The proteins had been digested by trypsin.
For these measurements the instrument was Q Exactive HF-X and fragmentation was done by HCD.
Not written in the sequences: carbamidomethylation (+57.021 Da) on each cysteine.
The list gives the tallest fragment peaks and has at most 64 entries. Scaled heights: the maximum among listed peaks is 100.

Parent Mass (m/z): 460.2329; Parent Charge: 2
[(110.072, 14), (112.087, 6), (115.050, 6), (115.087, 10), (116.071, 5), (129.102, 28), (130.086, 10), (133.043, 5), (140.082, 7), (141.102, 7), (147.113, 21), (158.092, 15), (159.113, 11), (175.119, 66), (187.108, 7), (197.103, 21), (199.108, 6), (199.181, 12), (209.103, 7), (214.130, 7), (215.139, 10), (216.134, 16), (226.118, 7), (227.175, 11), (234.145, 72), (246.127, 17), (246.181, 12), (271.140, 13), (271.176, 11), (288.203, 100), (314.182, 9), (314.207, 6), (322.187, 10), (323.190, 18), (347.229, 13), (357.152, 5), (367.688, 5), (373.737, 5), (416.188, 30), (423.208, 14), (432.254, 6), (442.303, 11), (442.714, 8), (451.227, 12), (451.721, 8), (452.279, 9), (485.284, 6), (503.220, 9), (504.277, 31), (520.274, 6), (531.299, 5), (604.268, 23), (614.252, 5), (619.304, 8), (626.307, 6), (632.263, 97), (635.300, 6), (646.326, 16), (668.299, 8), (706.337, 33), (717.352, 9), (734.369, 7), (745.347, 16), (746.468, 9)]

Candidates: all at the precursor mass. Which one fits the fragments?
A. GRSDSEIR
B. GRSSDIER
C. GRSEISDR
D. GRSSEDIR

A. In terms of matched b and y ions, the counts are 10 for A, 6 for B, 5 for C and 7 for D.

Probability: 0.99
Fragment assignments:
  112.087 immonium R-NH3
  158.092 y1-NH3
  175.119 y1
  197.103 b2-NH3
  214.130 b2
  271.176 y2-NH3
  288.203 y2
  416.188 b4
  423.208 y7-NH3++
  451.227 precursor-H2O++
  451.721 precursor-NH3++
  503.220 b5
  504.277 y4
  604.268 a6
  614.252 b6-H2O
  619.304 y5
  632.263 b6
  706.337 y6
  717.352 a7
  745.347 b7